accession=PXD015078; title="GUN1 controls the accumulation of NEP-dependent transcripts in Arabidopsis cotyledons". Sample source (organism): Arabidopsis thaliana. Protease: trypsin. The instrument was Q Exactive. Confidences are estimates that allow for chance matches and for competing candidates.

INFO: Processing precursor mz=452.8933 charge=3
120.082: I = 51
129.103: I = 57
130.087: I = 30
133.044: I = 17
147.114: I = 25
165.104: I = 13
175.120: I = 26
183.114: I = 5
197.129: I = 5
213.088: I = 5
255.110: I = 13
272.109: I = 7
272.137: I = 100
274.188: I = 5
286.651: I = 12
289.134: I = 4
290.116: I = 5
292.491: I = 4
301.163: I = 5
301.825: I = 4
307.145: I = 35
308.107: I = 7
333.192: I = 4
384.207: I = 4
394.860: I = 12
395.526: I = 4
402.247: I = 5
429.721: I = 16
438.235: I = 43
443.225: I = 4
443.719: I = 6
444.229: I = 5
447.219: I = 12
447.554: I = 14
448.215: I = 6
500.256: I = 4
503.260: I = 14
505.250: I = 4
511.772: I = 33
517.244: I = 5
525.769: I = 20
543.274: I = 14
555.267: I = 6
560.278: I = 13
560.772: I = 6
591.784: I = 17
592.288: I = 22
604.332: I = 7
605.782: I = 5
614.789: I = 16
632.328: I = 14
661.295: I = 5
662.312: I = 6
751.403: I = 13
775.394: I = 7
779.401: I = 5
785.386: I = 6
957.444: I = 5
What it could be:
- RDSGRHWWEK	90%
Modified residues: none | Mass error: +7.2 ppm | Matched intensity: 43% | Backbone bonds with an ion: 4 of 9 | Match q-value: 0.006 | Observed mass: 1355.658 Da
Peaks accounted for:
  129.103 y1-H2O
  130.087 y1-NH3
  147.114 y1
  255.110 b2-NH3
  272.137 b2
  286.651 b5 2+
  301.163 int(SGR)
  444.229 y3-H2O
  447.219 p-NH3 3+
  447.554 p-NH3 3+ M+1
  448.215 b7 2+
  543.274 y8 2+
  555.267 b5-NH3
  591.784 y9-H2O 2+
  592.288 y9-H2O 2+ M+1
  605.782 b9 2+
  785.386 y5